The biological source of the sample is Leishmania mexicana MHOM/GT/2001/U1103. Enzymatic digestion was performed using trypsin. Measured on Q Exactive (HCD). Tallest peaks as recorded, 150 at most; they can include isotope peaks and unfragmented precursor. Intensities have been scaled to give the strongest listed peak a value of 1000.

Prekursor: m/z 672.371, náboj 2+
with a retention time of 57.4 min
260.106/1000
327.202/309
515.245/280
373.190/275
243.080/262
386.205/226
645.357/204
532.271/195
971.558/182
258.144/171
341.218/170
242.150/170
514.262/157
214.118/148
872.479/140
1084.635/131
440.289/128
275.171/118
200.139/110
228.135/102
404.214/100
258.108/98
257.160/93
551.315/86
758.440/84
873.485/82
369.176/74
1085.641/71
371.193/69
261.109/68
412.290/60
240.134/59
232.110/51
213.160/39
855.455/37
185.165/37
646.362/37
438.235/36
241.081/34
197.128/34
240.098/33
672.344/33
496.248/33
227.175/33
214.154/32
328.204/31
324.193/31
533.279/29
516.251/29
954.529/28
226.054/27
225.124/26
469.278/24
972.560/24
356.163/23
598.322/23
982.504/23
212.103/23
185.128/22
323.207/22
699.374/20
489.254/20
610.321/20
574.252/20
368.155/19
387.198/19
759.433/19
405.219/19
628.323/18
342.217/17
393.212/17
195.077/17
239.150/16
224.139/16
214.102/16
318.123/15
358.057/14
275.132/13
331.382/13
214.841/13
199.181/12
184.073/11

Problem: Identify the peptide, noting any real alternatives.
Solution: MQLVNLLQEQK
Match probability: 0.99

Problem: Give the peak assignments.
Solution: 260.106 is b2, 327.202 is internal LVN, 515.245 is y4-NH3, 373.190 is b3, 243.080 is b2-NH3, 386.205 is y3-H2O, 645.357 is y5, 532.271 is y4, 971.558 is y8, 258.144 is y2-NH3, 341.218 is internal QLV, 242.150 is internal QL, 514.262 is y4-H2O, 214.118 is internal VN, 872.479 is y7, 1084.635 is y9, 440.289 is internal LVNL, 275.171 is y2, 200.139 is internal NL-CO, 228.135 is internal NL, 404.214 is y3, 258.108 is internal QE, 257.160 is y2-H2O, 758.440 is y6, 873.485 is y7 13C, 1085.641 is y9 13C, 371.193 is internal LQE, 261.109 is b2 13C, 232.110 is a2, 213.160 is internal LV, 855.455 is y7-NH3, 185.165 is internal LV-CO, 646.362 is y5 13C, 240.098 is internal QE-H2O, 227.175 is internal LL, 214.154 is internal QL-CO, 328.204 is internal LVN 13C, 533.279 is y4 13C, 516.251 is y4-NH3 13C, 954.529 is y8-NH3, 469.278 is internal NLLQ, 972.560 is y8 13C, 356.163 is b3-NH3, 405.219 is y3 13C, 628.323 is y5-NH3, 199.181 is internal LL-CO

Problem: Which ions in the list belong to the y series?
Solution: y2, y3, y4, y5, y6, y7, y8 and y9.

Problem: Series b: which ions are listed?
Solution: b2 and b3.